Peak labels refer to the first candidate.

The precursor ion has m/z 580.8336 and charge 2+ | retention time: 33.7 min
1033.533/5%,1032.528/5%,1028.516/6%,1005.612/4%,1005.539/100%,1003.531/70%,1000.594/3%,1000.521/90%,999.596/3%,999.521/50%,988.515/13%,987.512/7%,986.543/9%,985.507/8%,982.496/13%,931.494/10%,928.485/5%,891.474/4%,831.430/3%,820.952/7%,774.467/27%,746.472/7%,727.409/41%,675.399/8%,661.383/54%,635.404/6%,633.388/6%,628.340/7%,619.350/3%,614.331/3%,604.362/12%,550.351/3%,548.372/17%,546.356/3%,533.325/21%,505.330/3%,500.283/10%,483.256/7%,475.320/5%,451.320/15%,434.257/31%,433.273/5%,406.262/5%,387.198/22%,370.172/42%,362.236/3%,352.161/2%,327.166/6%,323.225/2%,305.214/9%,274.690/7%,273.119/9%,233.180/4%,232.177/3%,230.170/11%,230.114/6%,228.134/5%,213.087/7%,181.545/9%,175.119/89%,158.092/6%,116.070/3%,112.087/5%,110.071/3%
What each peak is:
175.119  y1
661.383  b3
370.172  y3-NH3
727.409  y6
434.257  b1
774.467  b4
387.198  y3
533.325  b2
500.283  y4
273.119  y2-NH3
986.543  b6
305.214  cleaved tag
213.087  int. PD
746.472  a4
628.340  y5
483.256  y4-NH3
158.092  y1-NH3
633.388  a3
406.262  a1
228.134  int. VQ
112.087  imm. R-NH3
505.330  a2
Proposed sequence: [TMTpro]-EVQLPDR - 99%
Mods: a TMTpro tag on the N-terminus; Monoisotopic mass: 1159.6522 Da; Precursor error: +0.4 ppm; Cleavages seen: 5 of 6; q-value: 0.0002; Protein: Insulin-degrading enzyme (Ide, Q9JHR7); Residues: 768-774; Neutral mass: 1159.653 Da; Order not shown by the fragments: P5-D6

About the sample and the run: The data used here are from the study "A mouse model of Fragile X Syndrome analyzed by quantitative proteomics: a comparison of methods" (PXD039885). The biological source of the sample is Mus musculus. The peptides come from proteins digested with trypsin. Spectra were recorded on Orbitrap Eclipse using HCD fragmentation.